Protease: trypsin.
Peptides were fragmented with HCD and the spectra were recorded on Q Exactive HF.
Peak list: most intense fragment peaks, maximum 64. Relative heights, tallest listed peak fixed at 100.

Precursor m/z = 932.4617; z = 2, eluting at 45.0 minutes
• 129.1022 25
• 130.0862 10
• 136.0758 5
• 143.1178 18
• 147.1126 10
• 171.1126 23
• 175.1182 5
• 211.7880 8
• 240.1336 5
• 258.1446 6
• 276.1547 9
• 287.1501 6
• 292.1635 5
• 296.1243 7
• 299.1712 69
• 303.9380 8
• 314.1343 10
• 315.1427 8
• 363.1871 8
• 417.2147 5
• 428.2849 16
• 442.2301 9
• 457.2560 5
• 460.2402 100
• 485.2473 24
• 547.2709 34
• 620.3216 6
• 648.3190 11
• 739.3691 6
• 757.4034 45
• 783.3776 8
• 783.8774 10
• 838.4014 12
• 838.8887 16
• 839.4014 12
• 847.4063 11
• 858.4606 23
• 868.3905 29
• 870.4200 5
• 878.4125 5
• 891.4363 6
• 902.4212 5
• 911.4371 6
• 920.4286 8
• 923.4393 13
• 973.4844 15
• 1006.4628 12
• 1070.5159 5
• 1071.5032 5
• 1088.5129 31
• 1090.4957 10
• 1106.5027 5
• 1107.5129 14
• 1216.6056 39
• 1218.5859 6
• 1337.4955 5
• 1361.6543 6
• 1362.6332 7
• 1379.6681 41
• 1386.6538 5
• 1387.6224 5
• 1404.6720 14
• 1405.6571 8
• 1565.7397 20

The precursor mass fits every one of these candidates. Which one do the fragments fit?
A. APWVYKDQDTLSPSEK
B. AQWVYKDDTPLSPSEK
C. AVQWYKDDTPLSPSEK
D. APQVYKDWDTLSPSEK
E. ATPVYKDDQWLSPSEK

Answer: C
In terms of matched b and y ions, the counts are 6 for A, 17 for B, 22 for C, 6 for D and 6 for E.

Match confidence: 99%
Assignments:
129.1022: y1-18
130.0862: y1-17
136.0758: imm. Y
143.1178: a2
147.1126: y1
171.1126: b2
258.1446: y2-18
276.1547: y2
287.1501: QW-28 internal
292.1635: YK internal
296.1243: DTP-18 internal
299.1712: b3
314.1343: DTP internal
315.1427: QW internal
363.1871: y3
442.2301: y4-18
457.2560: a4
460.2402: y4
485.2473: b4
547.2709: y5
620.3216: a5
648.3190: b5
757.4034: y7
783.3776: y13^2
783.8774: y13^2 iso1
838.4014: y14-18^2
838.8887: y14-17^2
847.4063: y14^2
858.4606: y8
891.4363: b7
973.4844: y9
1006.4628: b8
1088.5129: y10
1107.5129: b9
1216.6056: y11
1361.6543: y12-18
1362.6332: y12-17
1379.6681: y12
1404.6720: b12
1565.7397: y13